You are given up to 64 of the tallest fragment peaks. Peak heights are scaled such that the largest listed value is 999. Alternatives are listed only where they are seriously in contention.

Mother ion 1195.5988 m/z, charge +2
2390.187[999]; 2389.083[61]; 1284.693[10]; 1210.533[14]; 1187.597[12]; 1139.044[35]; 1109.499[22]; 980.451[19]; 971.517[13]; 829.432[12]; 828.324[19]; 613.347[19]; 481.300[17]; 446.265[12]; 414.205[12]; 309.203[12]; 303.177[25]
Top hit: LPPLEADEDETPIAASQPAAAQR
ID confidence: 0.90
Modifications: none; Elemental formula: C102H164N28O38; Mass error: +2.9 ppm; Bond coverage: 6 of 22; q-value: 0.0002; Source protein: DNA translocase FtsK (ftsK, Q9A262); Protein positions: 244-266; Neutral mass: 2389.183 Da; Stretches of unproven order: P2-D9, P12-Q17, P18-A21, Q22-R23
Fragment ions:
303.177: y2+
613.347: y6+
980.451: b9+
1109.499: b10+
1139.044: y22++
1210.533: b11+
2390.187: precursor+

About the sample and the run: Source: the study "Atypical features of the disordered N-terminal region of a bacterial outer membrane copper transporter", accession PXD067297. organism=Caulobacter vibrioides NA1000. The sample: strain: NA1000; medium: PYE. The proteins were cleaved with trypsin. Spectra from timsTOF Pro.